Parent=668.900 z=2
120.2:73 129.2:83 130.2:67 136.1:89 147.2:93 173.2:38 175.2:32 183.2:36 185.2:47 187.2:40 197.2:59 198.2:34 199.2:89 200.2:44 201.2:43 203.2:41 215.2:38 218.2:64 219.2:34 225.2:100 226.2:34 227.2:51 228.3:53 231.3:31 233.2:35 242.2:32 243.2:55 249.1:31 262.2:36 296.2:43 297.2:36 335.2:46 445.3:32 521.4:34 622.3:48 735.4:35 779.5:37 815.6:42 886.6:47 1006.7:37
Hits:
- LISHAGSLINLAK	99%
Modified residues: none
Elemental formula: C60H105N17O17
Theoretical neutral mass: 1335.7874 Da
Explained intensity: 25%
Bond coverage: 8 of 12
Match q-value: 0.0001
Source protein: Nucleolar protein 58 (413935, A0A7M7GVE0)
Location: 298-310
Taxon: Apis mellifera
Observed mass: 1335.785 Da
Fragment matches:
y1+	147.2
a2+	199.2
y2+	218.2
b2+	227.2
y9+	886.6
y8+	815.6
b8+	779.5
b10+	1006.7
y4+	445.3

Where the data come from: The origin of the sample is Apis mellifera. The sample: material: hemocytes; extract: cell-surface tryptic shaving peptides. Proteolytic enzyme: trypsin. Acquisition: HCD on Orbitrap Exploris 240. Fragment m/z values are accurate only to about 0.5.